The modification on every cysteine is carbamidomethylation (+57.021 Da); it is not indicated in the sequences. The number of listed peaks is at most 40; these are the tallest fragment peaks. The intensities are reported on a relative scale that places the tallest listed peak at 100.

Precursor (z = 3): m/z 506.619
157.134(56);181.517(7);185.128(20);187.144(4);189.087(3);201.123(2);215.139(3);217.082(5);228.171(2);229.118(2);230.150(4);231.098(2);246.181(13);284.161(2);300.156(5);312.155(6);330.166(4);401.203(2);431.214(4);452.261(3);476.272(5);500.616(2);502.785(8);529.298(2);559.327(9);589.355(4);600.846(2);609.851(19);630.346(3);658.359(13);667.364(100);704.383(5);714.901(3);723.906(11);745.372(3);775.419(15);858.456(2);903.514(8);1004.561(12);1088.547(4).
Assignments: 246.181 -> y2; 476.272 -> y4; 589.355 -> y5; 704.383 -> y6; 775.419 -> y7; 903.514 -> y8; 452.261 -> y8²⁺; 1004.561 -> y9; 502.785 -> y9²⁺; 559.327 -> y10²⁺; 609.851 -> y11²⁺; 667.364 -> y12²⁺; 723.906 -> y13²⁺; 185.128 -> b2; 300.156 -> b3; 401.203 -> b4; 228.171 -> y2-H2O; 600.846 -> y11-H2O²⁺; 658.359 -> y12-H2O²⁺; 714.901 -> y13-H2O²⁺; 157.134 -> a2; 500.616 -> precursor-H2O³⁺; 187.144 -> internal-TL-CO; 189.087 -> internal-DT-CO; 201.123 -> internal-LD-CO; 215.139 -> internal-TL; 217.082 -> internal-DT; 229.118 -> internal-LD; 230.150 -> internal-TK; 231.098 -> internal-TE; 312.155 -> internal-LDT-H2O; 330.166 -> internal-LDT; 431.214 -> internal-DTLT
Best hit: ALDTLTKADITEVK
Conf.: secure
Mods: none | Formula: C66H116N16O24 | Theoretical neutral mass: 1516.8348 Da | Intensity explained: 94% | Source protein: Dynein axonemal heavy chain 7 (CHLRE_05g244250v5, A0A2K3DSC5) | Taxon: Chlamydomonas reinhardtii | Order taken from the database: T11-E12, V13-K14

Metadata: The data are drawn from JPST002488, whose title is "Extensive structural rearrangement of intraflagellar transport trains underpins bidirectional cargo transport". The material is from Chlamydomonas reinhardtii. Experimental condition: strain: CC-4422 (dhc1b-3, mt+); genotype: dhc1b-3 temperature-sensitive dynein-2 heavy chain mutant; material: cilia; treatment: 34 °C for 10 hours, in situ DSSO cross-linking; medium: Tris-acetate-phosphate (TAP); extract: DSSO cross-linked peptides, size exclusion chromatography fraction; fraction: SEC C4. Protein cleavage by trypsin. Data were collected on Orbitrap Eclipse.